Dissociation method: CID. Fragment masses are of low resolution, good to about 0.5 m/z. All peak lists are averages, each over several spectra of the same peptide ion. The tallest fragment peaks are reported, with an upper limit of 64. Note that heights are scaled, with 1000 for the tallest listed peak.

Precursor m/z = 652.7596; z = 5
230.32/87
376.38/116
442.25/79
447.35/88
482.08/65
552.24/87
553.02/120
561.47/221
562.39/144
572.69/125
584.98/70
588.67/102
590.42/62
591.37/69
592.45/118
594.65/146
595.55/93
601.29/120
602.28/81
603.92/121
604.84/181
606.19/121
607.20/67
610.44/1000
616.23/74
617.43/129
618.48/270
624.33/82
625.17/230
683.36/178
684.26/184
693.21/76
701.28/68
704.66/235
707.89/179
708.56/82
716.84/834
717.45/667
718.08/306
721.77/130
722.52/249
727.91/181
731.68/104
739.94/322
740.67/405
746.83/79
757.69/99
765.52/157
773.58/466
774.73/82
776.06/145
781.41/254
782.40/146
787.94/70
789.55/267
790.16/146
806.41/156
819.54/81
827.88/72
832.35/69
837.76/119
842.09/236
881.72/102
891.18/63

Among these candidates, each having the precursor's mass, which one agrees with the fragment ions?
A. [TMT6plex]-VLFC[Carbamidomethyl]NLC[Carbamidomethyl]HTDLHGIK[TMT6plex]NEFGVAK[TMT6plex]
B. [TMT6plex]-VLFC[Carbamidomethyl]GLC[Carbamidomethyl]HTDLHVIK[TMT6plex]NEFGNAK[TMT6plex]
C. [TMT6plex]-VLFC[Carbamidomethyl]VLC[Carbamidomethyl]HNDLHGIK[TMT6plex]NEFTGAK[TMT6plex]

Answer: B

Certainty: 0.99
Peaks accounted for:
| m/z | ion |
|---|---|
| 610.44 | y12³⁺ |
| 716.84 | b10²⁺ |
| 773.58 | b11²⁺ |
| 739.94 | y9²⁺ |
| 618.48 | y4 |
| 842.09 | b12²⁺ |
| 561.47 | y3 |
| 765.52 | y5 |
| 806.41 | b5 |
| 376.38 | y1 |
| 447.35 | y2 |
| 442.25 | b2 |